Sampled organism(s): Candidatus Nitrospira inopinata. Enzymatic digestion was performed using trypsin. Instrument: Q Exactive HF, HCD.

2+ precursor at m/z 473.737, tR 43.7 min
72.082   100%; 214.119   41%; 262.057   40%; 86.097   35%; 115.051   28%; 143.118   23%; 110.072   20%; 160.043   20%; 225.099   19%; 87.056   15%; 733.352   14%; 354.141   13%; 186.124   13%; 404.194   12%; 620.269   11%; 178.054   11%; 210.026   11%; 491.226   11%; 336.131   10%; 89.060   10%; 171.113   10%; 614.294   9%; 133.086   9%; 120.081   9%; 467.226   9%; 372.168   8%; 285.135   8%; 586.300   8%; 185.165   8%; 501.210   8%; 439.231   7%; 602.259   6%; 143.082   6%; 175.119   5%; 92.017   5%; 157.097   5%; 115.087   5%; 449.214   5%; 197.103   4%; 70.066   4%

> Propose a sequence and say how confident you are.
[Carbamyl]-AVLESHFT
Posterior probability: 85%

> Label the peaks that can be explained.
72.082 = immonium V | 214.119 = b2 | 86.097 = immonium L/I | 115.051 = b1 | 110.072 = immonium H | 225.099 = internal SH | 87.056 = a1 | 733.352 = y6 | 354.141 = internal ESH | 186.124 = a2 | 404.194 = y3 | 620.269 = y5 | 491.226 = y4 | 336.131 = internal ESH-H2O | 120.081 = immonium F | 467.226 = internal LESH | 372.168 = internal SHF | 285.135 = internal HF | 501.210 = internal ESHF | 602.259 = y5-H2O | 197.103 = internal SH-CO

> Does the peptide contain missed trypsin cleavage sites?
Missed cleavages: none.